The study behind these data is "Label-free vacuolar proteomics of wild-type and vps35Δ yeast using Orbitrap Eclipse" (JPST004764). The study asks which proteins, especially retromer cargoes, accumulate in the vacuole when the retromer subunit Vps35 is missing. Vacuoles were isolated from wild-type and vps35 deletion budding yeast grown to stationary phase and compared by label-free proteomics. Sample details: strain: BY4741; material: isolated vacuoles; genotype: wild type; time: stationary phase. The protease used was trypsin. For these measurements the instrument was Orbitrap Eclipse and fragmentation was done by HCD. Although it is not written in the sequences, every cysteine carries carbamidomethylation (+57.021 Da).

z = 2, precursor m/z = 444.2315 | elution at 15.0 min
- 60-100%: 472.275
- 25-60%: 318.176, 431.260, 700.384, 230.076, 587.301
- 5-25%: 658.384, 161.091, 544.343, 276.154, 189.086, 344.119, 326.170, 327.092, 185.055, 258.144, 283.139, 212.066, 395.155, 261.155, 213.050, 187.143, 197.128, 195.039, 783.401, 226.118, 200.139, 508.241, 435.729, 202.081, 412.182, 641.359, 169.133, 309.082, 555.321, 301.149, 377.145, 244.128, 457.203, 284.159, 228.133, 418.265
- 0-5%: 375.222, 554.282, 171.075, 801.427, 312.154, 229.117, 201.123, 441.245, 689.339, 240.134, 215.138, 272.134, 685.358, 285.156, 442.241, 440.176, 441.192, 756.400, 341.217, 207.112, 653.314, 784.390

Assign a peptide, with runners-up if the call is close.
DNNLLGNK
Posterior probability: 0.99
Competing matches: -

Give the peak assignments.
202.081 [a2+], 212.066 [b2-H2O+], 213.050 [b2-NH3+], 230.076 [b2+], 244.128 [y2-NH3+], 261.155 [y2+], 285.156 [LGN internal], 301.149 [y3-NH3+], 318.176 [y3+], 327.092 [b3-NH3+], 341.217 [NLL internal], 344.119 [b3+], 431.260 [y4+], 440.176 [b4-NH3+], 457.203 [b4+], 544.343 [y5+], 641.359 [y6-NH3+], 658.384 [y6+]

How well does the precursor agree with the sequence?
Computed m/z 444.2327, giving -2.7 ppm error.

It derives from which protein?
Iron transporter FTH1 (FTH1, P38310), residues 212 to 219.

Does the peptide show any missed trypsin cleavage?
No, none.

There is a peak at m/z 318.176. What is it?
The ion observed at m/z 318.176 is y3+. It represents the last 3 residues (GNK), charge 1+.